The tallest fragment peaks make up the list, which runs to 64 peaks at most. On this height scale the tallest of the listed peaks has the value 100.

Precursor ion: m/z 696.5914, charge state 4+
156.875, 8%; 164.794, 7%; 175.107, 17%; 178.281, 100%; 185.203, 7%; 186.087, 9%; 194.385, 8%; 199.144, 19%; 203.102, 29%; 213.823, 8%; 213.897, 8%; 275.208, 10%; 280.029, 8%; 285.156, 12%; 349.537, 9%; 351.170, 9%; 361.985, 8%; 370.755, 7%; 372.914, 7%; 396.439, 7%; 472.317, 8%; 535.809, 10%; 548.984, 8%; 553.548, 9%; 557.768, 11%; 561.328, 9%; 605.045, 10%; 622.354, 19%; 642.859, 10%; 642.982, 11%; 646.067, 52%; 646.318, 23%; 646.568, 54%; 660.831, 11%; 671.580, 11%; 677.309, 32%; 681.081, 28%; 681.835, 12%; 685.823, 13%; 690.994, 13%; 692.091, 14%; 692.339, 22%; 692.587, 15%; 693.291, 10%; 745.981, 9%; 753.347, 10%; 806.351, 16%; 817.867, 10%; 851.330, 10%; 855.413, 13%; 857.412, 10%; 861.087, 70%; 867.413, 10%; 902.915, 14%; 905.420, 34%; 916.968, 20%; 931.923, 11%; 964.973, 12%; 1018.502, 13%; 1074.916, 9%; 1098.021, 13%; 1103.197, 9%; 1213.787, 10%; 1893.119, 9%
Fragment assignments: y2 +KK (275.21), y5 +EAF (622.35), y11++ (660.83), y16+++ (642.98), y21+++ (861.09), y21++++ (646.07), b2 +TT (203.10), b7 (857.41), a2 (175.11), prec-H2O++++ (692.09), prec-NH3++++ (692.34), y21++++ isotope (646.32), y21++++ 2nd isotope (646.57), prec-NH3++++ isotope (692.59)
Hits: {"TTPYKHEPFTNFQDQNNVEAFKK": "tentative, 60%"}
Observed mass: 2782.336 Da

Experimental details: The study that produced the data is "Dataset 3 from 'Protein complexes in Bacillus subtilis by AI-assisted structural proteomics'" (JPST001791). Biological source: Bacillus subtilis subsp. subtilis str. 168. In-cell crosslinking mass spectrometry with the cleavable crosslinker DSSO was used to map protein-protein interactions in Bacillus subtilis. For this dataset the soluble proteome of crosslinked cells was separated by protein size exclusion chromatography into pools, each digested, with crosslinked peptides enriched and fractionated by cation exchange and peptide size exclusion chromatography before LC-MS; results were used to validate AlphaFold-Multimer models. Sample conditions: strain: 168; material: cells, soluble proteome; treatment: in-cell crosslinking with DSSO; extract: crosslinked peptides enriched by cation exchange and size exclusion chromatography. The peptides come from proteins digested with trypsin. The peptides were measured on Orbitrap Fusion Lumos.